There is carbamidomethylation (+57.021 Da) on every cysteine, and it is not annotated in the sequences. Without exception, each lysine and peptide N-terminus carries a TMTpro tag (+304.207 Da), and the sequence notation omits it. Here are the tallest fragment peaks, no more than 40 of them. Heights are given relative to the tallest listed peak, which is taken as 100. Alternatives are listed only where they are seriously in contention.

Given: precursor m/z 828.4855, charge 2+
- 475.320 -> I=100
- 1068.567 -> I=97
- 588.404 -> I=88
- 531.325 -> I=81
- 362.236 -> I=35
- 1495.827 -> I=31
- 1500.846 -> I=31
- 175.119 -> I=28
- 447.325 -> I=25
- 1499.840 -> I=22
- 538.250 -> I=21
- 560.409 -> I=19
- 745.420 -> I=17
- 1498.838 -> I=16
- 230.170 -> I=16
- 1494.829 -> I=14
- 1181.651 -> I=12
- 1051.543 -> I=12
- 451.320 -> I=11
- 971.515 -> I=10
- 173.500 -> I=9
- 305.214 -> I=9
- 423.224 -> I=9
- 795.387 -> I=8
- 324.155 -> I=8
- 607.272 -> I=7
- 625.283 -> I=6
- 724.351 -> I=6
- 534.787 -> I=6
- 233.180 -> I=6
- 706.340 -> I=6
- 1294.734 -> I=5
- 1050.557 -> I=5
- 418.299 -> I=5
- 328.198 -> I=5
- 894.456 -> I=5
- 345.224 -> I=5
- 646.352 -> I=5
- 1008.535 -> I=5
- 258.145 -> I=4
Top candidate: GLIPPEVDSVAVR
Estimated confidence: 99%
Elemental formula: C68[13C]7H127N17[15N]2O22
Calculated mass: 1654.9579 Da
Cleavages seen: 9 of 12
Species: Rattus norvegicus
Neutral mass: 1654.956 Da
Residues the ladder does not order: P5-E6, S9-V10, A11-V12
Assignments:
- 475.320 -> I=100 = b2
- 1068.567 -> I=97 = y10
- 588.404 -> I=88 = b3
- 531.325 -> I=81 = y5
- 362.236 -> I=35 = b1
- 1495.827 -> I=31 = unknown
- 1500.846 -> I=31 = unknown
- 175.119 -> I=28 = y1
- 447.325 -> I=25 = a2
- 1499.840 -> I=22 = unknown
- 538.250 -> I=21 = PPEVD internal
- 560.409 -> I=19 = a3
- 745.420 -> I=17 = y7
- 1498.838 -> I=16 = unknown
- 230.170 -> I=16 = unknown
- 1494.829 -> I=14 = unknown
- 1181.651 -> I=12 = y11
- 1051.543 -> I=12 = y10-NH3
- 451.320 -> I=11 = unknown
- 971.515 -> I=10 = y9
- 173.500 -> I=9 = unknown
- 305.214 -> I=9 = tag ion
- 423.224 -> I=9 = PPEV internal
- 795.387 -> I=8 = unknown
- 324.155 -> I=8 = PPE internal
- 607.272 -> I=7 = unknown
- 625.283 -> I=6 = PPEVDS internal
- 724.351 -> I=6 = unknown
- 534.787 -> I=6 = y10^2
- 233.180 -> I=6 = unknown
- 706.340 -> I=6 = unknown
- 1294.734 -> I=5 = y12
- 1050.557 -> I=5 = y10-H2O
- 418.299 -> I=5 = unknown
- 328.198 -> I=5 = y3-NH3
- 894.456 -> I=5 = unknown
- 345.224 -> I=5 = y3
- 646.352 -> I=5 = y6
- 1008.535 -> I=5 = unknown
- 258.145 -> I=4 = SVA internal

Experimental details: Source organism: Rattus norvegicus. Enzyme: trypsin. Tandem mass spectra were obtained on Orbitrap Fusion by means of HCD fragmentation.